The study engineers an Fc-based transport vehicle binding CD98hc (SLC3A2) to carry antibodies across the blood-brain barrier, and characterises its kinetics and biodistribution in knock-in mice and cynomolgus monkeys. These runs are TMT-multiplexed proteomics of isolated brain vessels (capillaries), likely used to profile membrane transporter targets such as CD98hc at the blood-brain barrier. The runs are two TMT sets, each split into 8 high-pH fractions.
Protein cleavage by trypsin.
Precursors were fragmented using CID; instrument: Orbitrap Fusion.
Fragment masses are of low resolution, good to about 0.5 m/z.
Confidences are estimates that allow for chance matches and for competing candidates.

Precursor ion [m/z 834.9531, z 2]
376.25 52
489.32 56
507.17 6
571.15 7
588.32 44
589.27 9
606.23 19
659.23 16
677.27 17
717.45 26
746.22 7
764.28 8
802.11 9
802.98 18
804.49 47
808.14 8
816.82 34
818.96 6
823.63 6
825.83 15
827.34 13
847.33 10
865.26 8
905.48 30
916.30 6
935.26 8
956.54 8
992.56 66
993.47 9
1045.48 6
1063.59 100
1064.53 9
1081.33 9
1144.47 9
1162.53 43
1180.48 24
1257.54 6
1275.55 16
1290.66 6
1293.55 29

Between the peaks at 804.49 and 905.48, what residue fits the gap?
They sit 100.99 apart, and that matches threonine (T) (residue mass 101.05).

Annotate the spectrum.
376.25: y1 +K[TMT6plex], 489.32: y2 +L, 588.32: y3 +V, 717.45: y4 +E, 804.49: y5 +S, 905.48: y6 +T, 992.56: y7 +S, 1063.59: y8 +A, 1290.66: y10 +QV, 507.17: b5, 606.23: b6 +V, 677.27: b7 +A, 764.28: b8 +S, 865.26: b9 +T, 1081.33: b11 +SE, 1180.48: b12 +V, 1293.55: b13 +L, 1045.48: y8-18, 659.23: b7-18, 746.22: b8-18, 847.33: b9-18, 935.26: b10-17, 1275.55: b13-18, 1162.53: y9 or b12-18, 825.83: precursor-18^2+, 993.47: y7 iso1, 1064.53: y8 iso1

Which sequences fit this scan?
{"YAGSQVASTSEVLK[TMT6plex]": 0.99}

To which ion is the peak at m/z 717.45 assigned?
What appears at m/z 717.45 is y4, namely the last 4 residues (EVLK), charge 1+.

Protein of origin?
von Willebrand factor (VWF, P04275), residues 1349 to 1362.

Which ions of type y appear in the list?
y1, y2, y3, y4, y5, y6, y7, y8 and y10.

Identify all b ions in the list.
b5, b6, b7, b8, b9, b11, b12 and b13.